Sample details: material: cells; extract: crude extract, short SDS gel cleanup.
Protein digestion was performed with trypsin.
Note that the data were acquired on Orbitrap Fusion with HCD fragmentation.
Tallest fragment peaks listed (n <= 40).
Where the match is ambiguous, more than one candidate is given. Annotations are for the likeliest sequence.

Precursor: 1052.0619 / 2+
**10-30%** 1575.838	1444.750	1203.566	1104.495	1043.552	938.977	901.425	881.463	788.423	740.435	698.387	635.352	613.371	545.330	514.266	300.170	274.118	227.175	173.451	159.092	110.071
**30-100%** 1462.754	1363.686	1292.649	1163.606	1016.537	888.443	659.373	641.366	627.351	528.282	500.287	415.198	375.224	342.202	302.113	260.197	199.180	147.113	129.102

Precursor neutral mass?
2102.109 Da, from (m/z − 1.00728) × 2.

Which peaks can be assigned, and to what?
147.11	y1
260.20	y2
375.22	y3
545.33	y5
659.37	y6
888.44	y8
1016.54	y9
1163.61	y10
1292.65	y11
1363.69	y12
1462.75	y13
1575.84	y14
788.42	y14(2+)
881.46	y15(2+)
938.98	y16(2+)
227.18	b2
342.20	b3
528.28	b4
641.37	b5
740.44	b6
1444.75	b12
129.10	y1-18
199.18	a2
500.29	a4
613.37	a5
1043.55	prec-17(2+)
274.12	DW-28 internal
300.17	WL internal
302.11	DW internal
415.20	IDW internal
514.27	DWLV internal
159.09	imm(W)

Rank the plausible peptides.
{"LIDWLVAEFKNDNGIDLK": 0.99}

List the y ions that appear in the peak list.
y1, y2, y3, y5, y6, y8, y9, y10, y11, y12, y13, y14, y15 and y16.

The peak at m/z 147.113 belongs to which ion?
At m/z 147.113: y1, corresponding to the last residue (K), charge 1+.